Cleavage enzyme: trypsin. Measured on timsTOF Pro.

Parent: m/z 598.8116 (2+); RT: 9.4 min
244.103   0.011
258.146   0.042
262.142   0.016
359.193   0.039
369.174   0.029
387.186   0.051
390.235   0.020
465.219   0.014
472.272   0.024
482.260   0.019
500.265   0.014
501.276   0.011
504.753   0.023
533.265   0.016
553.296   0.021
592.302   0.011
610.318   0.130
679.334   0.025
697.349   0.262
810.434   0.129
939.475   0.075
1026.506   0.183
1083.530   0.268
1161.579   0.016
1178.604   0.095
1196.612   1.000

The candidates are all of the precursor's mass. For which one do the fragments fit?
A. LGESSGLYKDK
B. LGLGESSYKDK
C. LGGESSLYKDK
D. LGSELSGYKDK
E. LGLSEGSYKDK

Answer: D, LGSELSGYKDK. The b and y ions that match come to 7 for A, 5 for B, 5 for C, 12 for D and 7 for E.

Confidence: confident, 99%
Fragment annotation: y2 262.142 | y3 390.235 | y4 553.296 | y5 610.318 | y6 697.349 | y7 810.434 | y8 939.475 | y9 1026.506 | y10 1083.530 | b3 258.146 | b4 387.186 | b5 500.265 | y5-H2O 592.302 | y6-H2O 679.334 | y9-H2O(2+) 504.753 | y10-H2O(2+) 533.265 | b4-H2O 369.174 | b5-H2O 482.260 | a4 359.193 | a5 472.272 | p 1196.612